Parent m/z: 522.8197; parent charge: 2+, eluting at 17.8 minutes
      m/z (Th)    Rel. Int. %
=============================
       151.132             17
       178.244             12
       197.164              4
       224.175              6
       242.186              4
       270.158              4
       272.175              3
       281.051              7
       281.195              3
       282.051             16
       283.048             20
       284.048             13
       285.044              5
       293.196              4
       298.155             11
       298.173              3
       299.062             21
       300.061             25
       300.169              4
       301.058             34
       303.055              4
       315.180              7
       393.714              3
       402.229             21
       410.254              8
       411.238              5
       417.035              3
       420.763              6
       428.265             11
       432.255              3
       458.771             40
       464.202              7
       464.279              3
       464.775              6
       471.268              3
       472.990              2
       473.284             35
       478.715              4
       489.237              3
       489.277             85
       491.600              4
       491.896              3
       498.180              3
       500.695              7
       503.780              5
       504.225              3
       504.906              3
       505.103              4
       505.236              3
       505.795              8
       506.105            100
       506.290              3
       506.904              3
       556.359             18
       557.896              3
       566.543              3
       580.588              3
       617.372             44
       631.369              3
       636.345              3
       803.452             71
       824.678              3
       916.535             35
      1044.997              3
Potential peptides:
1) KLWKGARSV, probability 99%
Modifications: none; Chemical formula: C48H81N15O11; Calculated mass: 1043.6240 Da; Mass error: +0.8 ppm; Explained intensity: 47%; Bond coverage: 7 of 8; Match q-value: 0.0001; Species: Homo sapiens
Ions assigned:
224.18  b2-18
242.19  b2
272.18  int. LW-28
300.17  int. LW
315.18  int. WK
393.71  y7-17^2+
402.23  y7^2+
410.25  b3-18
411.24  b3-17
420.76  b7^2+
428.27  b3
432.26  y4
458.77  y8^2+
464.28  b8^2+
471.27  y5-18
489.28  y5
556.36  b4
617.37  y6
803.45  y7
916.54  y8

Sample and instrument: Sample organism: Homo sapiens. Recorded for this sample: material: CD34-enriched hematopoietic progenitor cells from mobilized blood; clinical group: benign (no hematological malignancy); extract: HLA class I peptides (W6/32 immunoaffinity); method: nano-LC-MS/MS, Orbitrap Fusion Lumos, CID, positive. These peptides were analyzed without prior protease digestion. Fragmentation | CID.